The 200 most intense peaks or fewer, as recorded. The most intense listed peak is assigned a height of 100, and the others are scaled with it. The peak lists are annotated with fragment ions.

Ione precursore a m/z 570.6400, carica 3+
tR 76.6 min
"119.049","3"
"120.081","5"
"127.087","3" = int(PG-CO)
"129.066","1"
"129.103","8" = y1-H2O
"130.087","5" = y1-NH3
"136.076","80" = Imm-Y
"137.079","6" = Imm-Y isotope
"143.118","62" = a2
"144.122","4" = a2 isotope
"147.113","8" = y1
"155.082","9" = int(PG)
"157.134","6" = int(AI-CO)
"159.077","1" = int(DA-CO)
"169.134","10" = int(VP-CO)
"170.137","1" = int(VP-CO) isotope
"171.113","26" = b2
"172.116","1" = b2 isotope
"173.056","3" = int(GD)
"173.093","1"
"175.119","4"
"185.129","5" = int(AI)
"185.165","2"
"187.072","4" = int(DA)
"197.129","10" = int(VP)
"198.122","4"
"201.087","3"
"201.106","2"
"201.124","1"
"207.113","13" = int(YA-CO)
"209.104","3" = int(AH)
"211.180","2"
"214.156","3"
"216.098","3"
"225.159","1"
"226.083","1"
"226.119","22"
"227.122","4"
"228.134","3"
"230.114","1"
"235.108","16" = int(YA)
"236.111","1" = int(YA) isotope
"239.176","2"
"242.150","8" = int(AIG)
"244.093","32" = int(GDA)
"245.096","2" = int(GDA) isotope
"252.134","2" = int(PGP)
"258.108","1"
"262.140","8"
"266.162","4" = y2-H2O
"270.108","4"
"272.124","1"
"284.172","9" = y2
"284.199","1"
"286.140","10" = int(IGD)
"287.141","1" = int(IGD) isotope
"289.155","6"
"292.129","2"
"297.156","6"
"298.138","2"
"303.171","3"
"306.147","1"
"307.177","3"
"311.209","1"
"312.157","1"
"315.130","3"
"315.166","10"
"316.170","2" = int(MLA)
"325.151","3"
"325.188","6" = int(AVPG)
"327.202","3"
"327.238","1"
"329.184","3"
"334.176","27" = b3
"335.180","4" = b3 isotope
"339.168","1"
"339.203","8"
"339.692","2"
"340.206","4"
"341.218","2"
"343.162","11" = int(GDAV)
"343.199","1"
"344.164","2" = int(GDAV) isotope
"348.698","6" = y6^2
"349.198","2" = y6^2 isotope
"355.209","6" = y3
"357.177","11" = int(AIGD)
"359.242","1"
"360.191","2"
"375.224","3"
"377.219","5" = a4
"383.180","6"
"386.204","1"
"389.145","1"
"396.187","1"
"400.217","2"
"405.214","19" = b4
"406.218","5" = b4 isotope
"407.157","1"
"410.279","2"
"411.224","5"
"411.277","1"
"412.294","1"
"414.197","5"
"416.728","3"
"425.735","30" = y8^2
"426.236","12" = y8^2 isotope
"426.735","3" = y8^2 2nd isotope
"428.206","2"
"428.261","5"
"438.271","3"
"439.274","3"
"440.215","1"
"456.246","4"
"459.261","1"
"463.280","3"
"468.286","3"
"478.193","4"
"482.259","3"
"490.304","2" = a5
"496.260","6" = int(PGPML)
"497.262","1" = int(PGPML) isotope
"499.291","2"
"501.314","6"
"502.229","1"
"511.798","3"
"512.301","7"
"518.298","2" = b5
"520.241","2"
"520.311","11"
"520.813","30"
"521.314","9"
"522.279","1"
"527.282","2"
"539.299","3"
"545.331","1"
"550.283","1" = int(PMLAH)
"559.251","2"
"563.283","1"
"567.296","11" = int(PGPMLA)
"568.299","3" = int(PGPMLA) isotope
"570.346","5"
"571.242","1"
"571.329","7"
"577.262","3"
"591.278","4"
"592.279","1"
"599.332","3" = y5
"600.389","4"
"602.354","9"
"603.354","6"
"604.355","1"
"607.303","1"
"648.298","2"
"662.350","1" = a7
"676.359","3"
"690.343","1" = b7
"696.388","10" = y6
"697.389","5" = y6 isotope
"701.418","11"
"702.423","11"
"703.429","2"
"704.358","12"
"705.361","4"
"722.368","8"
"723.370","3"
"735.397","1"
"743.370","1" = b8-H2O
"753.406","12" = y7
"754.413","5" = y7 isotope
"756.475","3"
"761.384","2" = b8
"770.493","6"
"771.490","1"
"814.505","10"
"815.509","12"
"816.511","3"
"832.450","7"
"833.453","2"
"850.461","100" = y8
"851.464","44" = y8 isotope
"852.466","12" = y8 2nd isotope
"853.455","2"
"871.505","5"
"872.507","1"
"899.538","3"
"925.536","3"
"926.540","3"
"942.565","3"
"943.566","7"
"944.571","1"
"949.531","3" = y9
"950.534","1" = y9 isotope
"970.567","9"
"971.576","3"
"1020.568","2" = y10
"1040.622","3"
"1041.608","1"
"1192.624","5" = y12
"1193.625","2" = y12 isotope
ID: GIYAIGDAVPGPMLAHK (prob. 0.99)
Modifications: none
Chemical formula: C78H124N20O21S
Calculated monoisotopic mass: 1708.8971 Da
Error: +0.6 ppm
Cleavages seen: 13 of 16
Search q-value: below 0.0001
Species: Paracoccus denitrificans
Measured neutral mass: 1708.898 Da
Stretches of unproven order: G1-I2, G6-D7, M13-L14

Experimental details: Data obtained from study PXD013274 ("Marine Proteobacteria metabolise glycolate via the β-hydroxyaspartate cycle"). The sample analysed here came from Paracoccus denitrificans PD1222. Experimental condition: strain: PD1222; material: cells; time: mid-exponential phase; extract: SDS lysate, tryptic peptides (SP3). Protease for the digest: trypsin. The spectra were recorded on Q Exactive.